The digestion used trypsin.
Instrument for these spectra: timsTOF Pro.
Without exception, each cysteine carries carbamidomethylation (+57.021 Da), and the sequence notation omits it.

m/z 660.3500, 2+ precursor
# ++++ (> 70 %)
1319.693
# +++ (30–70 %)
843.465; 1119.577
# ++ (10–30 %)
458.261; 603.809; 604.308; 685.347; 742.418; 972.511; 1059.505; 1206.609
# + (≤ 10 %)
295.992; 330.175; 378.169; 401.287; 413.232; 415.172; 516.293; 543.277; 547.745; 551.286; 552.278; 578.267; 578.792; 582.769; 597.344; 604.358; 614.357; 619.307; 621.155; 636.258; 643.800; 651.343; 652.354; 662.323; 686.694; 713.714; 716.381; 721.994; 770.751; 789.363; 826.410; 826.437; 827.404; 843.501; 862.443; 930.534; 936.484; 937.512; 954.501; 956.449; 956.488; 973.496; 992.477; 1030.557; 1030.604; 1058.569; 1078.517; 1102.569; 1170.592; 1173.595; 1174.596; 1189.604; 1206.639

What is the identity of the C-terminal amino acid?
Lysine, i.e. K.

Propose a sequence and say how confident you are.
#1 ISFETQRPVDK	0.99

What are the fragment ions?
330.175 is b3-H2O, 378.169 is int(FET), 413.232 is y7-H2O++, 458.261 is y4, 551.286 is y9-H2O++, 578.792 is b10-NH3++, 597.344 is y5-NH3, 603.809 is y10++, 604.308 is y10++ isotope, 614.357 is y5, 651.343 is prec-H2O++, 742.418 is y6, 826.437 is y7-NH3, 843.465 is y7, 862.443 is b7, 954.501 is y8-H2O, 972.511 is y8, 1058.569 is b9, 1102.569 is y9-NH3, 1119.577 is y9, 1173.595 is b10, 1174.596 is b10 isotope, 1189.604 is y10-NH3, 1206.609 is y10, 1319.693 is prec

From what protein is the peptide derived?
Fucolectin tachylectin-4 pentraxin-1 domain-containing protein (LOC100136303, A0A8K9XH93, Oncorhynchus mykiss), residues 590 to 600 (shared; other genes: 1).

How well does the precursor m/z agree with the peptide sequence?
That is an error of -2.0 ppm, since the calculated m/z is 660.3513.

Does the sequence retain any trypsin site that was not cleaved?
No, none.